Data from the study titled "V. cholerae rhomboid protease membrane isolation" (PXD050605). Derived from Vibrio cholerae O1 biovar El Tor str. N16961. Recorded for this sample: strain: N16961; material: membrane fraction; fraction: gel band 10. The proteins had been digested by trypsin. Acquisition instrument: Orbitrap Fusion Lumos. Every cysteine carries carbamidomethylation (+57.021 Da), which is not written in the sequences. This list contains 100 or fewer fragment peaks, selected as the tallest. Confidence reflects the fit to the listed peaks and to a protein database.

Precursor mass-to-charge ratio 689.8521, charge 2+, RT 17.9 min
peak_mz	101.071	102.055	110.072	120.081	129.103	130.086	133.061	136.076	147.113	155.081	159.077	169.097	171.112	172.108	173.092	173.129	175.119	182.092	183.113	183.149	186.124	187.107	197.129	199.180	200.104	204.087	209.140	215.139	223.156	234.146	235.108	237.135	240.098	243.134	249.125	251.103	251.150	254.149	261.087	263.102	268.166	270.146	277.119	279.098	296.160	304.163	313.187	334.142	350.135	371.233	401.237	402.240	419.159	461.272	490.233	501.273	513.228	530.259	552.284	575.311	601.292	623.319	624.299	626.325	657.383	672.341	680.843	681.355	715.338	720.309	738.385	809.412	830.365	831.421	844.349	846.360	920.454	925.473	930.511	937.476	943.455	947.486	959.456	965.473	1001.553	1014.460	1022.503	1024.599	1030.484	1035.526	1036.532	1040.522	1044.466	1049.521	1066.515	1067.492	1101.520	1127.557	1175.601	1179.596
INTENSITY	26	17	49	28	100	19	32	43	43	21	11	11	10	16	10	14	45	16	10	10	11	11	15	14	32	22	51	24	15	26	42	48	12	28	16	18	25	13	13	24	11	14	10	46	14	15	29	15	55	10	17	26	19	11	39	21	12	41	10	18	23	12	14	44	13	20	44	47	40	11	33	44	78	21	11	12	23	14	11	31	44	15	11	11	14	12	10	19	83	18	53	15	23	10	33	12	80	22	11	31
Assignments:
mz,ion
101.071,a1
102.055,imm(E)
129.103,y1-H2O
130.086,y1-NH3
136.076,imm(Y)
147.113,y1
172.108,a2
182.092,b2-H2O
200.104,b2
234.146,y2
296.160,b3-NH3
313.187,b3
461.272,y4
552.284,b5-H2O
575.311,y5
623.319,b6-H2O
624.299,b6-NH3
680.843,prec-H2O 2+
738.385,y6
809.412,y7
920.454,y8-NH3
937.476,y8
1014.460,b9-H2O
1066.515,y9
1127.557,b10-H2O
1179.596,y10
What it could be:
  QALEQAYNNISK (very strong)
Mods: none; Error: +0.6 ppm; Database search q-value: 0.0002; Source protein: Histidinol dehydrogenase (hisD, Q9F854); Residues: 83-94; Organism: Vibrio cholerae; Stretches of unproven order: Q1-A2, N9-I10